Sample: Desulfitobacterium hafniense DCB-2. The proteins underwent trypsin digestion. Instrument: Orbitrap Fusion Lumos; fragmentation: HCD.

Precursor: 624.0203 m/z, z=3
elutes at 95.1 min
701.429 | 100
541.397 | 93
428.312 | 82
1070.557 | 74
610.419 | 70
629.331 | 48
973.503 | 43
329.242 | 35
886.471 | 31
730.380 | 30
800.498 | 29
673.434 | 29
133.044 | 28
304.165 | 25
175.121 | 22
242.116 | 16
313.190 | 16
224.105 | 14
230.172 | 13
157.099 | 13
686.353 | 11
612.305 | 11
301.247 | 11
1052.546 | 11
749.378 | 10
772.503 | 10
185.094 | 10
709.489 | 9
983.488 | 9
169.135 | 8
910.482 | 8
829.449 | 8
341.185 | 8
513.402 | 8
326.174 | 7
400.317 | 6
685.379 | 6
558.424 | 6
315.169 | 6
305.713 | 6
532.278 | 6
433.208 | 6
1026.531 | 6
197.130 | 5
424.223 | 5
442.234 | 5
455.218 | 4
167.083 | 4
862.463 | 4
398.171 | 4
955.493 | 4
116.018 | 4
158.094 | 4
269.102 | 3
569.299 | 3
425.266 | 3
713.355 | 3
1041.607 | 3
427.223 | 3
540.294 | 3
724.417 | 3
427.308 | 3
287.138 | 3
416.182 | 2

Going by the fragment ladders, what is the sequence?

The uncharged mass of the precursor at m/z 624.0203 (3+) is 1869.039 Da.

We read the y series from the C-terminus, starting from water plus a proton (19.018):
y1 175.121: +156.103 = R
y2 304.165: +129.044 = E
y3 433.208: +129.043 = E
y4 532.278: +99.070 = V
y5 629.331: +97.053 = P
y6 730.380: +101.049 = T
y7 829.449: +99.069 = V
y8 886.471: +57.022 = G
y9 973.503: +87.032 = S
y10 1070.557: +97.054 = P
From the last y ion up to MH+: 799.49 = a stretch that the mass alone does not identify

b series, read from the N-terminus, beginning at a proton (1.007):
b1 329.242: +328.235 = V with the terminal +229.16
b2 428.312: +99.070 = V
b3 541.397: +113.085 = L/I
b4 701.429: +160.032 = C(+57.02)
b5 800.498: +99.069 = V
b(n) 1041.607: +241.109 = a stretch that the mass alone does not identify

Assigned peptide [TMT6plex]-VVIC[Carbamidomethyl]VPSGVTPVEER, theoretical mass 1869.023 Da. The steps do not tell L from I, so the letters chosen there are not shown by the ladders.

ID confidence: near certain
Labelled peaks:
ion	m/z
y_1	175.121
y_2	304.165
y_3	433.208
y_4	532.278
y_5	629.331
y_5++	315.169
y_6	730.380
y_7	829.449
y_8	886.471
y_9	973.503
y_10	1070.557
b_1	329.242
b_2	428.312
b_3	541.397
b_4	701.429
b_5	800.498
b_8	1041.607
y_1-NH3	158.094
y_2-NH3	287.138
y_3-NH3	416.182
y_5-NH3	612.305
y_6-NH3	713.355
y_9-H2O	955.493
y_10-H2O	1052.546
a_1	301.247
a_2	400.317
a_3	513.402
a_4	673.434
a_5	772.503
int. GV	157.099
int. PS-H2O	167.083
int. VP-CO	169.135
int. PS	185.094
int. VP	197.130
int. PSG-H2O	224.105
int. PSG	242.116
int. PVE	326.174
int. VPSG	341.185
int. TPVE	427.223
int. PSGVT	442.234
int. PVEE	455.218
imm. C(cam)	133.044
intact tag	230.172
Likely interfering peptide: [TMT6plex]-M[Oxidation]TVGDIVGEAIDIHR, 3+, precursor 624.34. Ions: y_3 425.266, y_4 540.294, y_6 724.417, b_5 749.378, b_6 862.463, y_8 910.482